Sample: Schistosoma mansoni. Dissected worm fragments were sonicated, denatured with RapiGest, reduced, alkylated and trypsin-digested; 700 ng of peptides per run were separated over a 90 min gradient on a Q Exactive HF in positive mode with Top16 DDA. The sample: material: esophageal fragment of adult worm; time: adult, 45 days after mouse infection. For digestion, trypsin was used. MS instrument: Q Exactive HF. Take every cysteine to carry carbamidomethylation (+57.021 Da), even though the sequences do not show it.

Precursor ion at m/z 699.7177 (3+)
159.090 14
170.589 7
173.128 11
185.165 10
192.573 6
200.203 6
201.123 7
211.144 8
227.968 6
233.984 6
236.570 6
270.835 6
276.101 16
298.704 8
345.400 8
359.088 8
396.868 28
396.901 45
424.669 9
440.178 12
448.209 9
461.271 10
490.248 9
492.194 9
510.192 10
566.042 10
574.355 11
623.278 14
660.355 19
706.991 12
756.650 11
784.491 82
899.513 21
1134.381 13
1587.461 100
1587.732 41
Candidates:
1) VIQGDGVSLESLDPILNSIK - 60%
2) anything else - 40%
Observed mass: 2096.131 Da
Annotation: 185.165 a(2), 461.271 y(4), 574.355 y(5), 784.491 y(7), 899.513 y(8)